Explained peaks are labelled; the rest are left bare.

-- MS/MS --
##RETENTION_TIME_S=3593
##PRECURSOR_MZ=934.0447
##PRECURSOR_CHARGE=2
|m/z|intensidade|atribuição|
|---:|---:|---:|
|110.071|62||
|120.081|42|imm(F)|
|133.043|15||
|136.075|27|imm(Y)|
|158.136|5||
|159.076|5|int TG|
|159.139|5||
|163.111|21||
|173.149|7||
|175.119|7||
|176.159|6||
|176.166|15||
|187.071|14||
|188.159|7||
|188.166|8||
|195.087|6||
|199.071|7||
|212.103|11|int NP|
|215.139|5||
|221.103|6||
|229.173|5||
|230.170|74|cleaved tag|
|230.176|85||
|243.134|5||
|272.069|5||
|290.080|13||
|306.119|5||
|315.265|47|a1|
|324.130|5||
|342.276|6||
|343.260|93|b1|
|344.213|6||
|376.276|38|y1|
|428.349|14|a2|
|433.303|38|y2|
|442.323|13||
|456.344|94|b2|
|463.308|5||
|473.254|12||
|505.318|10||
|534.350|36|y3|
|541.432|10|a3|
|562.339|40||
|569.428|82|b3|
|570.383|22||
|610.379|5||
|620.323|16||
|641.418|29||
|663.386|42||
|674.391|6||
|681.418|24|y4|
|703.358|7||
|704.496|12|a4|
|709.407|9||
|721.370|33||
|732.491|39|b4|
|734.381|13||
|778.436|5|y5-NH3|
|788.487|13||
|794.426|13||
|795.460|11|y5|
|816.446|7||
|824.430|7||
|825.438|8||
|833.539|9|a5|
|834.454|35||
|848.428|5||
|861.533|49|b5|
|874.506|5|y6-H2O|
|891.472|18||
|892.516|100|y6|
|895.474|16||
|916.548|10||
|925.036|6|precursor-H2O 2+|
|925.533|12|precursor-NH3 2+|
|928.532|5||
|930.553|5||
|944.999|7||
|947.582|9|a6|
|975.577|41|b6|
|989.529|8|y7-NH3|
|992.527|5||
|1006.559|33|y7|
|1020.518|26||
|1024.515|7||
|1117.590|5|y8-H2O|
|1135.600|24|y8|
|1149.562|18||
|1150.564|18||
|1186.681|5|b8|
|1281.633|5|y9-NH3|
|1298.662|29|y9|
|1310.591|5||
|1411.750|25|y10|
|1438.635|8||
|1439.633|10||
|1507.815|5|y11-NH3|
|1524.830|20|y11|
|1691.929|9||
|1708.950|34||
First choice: [+229.1629]-IILYENPNFTGK[+229.1629] - 90%
Modifications: a TMT 6/10/11-plex tag on the N-terminus and a TMT 6/10/11-plex tag on K12
Theoretical neutral mass: 1866.0657 Da
Precursor error: +4.9 ppm
Taxon: Mus musculus

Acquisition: The sample is from Mus musculus. Experimental condition: strain: C57BL/6N; sex: male and female mixed in TMT set. Proteins were cut into peptides with trypsin. Spectra from Orbitrap Exploris 240, fragmentation method HCD.